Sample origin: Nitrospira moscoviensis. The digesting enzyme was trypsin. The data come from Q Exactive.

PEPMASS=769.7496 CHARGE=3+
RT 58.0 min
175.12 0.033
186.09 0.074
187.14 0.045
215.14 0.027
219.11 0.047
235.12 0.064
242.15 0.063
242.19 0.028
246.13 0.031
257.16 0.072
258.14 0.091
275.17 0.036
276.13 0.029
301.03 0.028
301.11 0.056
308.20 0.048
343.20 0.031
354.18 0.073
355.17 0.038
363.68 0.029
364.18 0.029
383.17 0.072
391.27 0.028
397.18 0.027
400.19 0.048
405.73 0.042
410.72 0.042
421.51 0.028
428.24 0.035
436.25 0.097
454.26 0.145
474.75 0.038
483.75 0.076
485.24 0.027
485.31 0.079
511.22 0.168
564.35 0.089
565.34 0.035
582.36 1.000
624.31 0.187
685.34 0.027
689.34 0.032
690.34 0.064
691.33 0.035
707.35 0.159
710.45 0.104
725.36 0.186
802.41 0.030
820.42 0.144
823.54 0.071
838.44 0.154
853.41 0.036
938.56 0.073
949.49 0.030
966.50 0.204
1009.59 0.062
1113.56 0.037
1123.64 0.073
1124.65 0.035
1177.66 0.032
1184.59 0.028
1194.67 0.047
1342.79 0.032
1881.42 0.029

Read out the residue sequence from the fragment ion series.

In neutral form, the 3+ precursor at m/z 769.7496 has a mass of 2306.227 Da.

We read the y series from the C-terminus, starting from water plus a proton (19.018):
y2 275.17: +256.15 = a gap that could be K + Q
y4 485.31: +210.14 = a gap that could be L/I + P
y5 582.36: +97.05 = P
y6 710.45: +128.09 = K
y7 823.54: +113.09 = L/I
y8 938.56: +115.02 = D
y9 1009.59: +71.03 = A
y10 1123.64: +114.05 = N
y11 1194.67: +71.03 = A
MH+ minus the last y ion: 1112.56 = residues not identified by this step

b ladder from the N-terminus, baseline proton = 1.007:
b? 383.17: +382.16 = residues not identified by this step
b? 511.22: +128.05 = Q
b? 624.31: +113.09 = L/I
b? 725.36: +101.05 = T
b? 838.44: +113.08 = L/I
b? 966.50: +128.06 = Q
b? 1113.56: +147.06 = F
b? 1184.59: +71.03 = A

So far the sequence reads [gap 382.16]QLTLQFANADLKP[gap 210.14][gap 256.15], with masses in place of the unread parts. Read L as L or I.

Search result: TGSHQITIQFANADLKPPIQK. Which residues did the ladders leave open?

TGSH weighs 382.160, for the gap of 382.16.
PI weighs 210.137, for the gap of 210.14.
QK weighs 256.154, for the gap of 256.15.
Total: 2306.238 Da calculated, 2306.227 Da from the precursor.

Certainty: 99%
Marked peaks: 186.09 [internal AN], 187.14 [internal IT-CO], 215.14 [internal IT], 219.11 [internal FA], 242.15 [internal QI], 242.19 [internal LK], 257.16 [y_2-H2O], 258.14 [y_2-NH3], 275.17 [y_2], 276.13 [internal QF], 301.11 [internal NAD], 308.20 [internal PPI], 343.20 [internal QIT], 354.18 [b_7-H2O++], 355.17 [a_4], 383.17 [b_4], 410.72 [b_8-H2O++], 436.25 [internal PPIQ], 454.26 [internal DLKP], 474.75 [b_9-H2O++], 483.75 [b_9++], 485.31 [y_4], 511.22 [b_5], 565.34 [y_5-NH3], 582.36 [y_5], 624.31 [b_6], 685.34 [b_13++], 707.35 [b_7-H2O], 710.45 [y_6], 725.36 [b_7], 820.42 [b_8-H2O], 823.54 [y_7], 838.44 [b_8], 938.56 [y_8], 949.49 [b_9-NH3], 966.50 [b_9], 1009.59 [y_9], 1113.56 [b_10], 1123.64 [y_10], 1177.66 [y_11-NH3], 1184.59 [b_11], 1194.67 [y_11]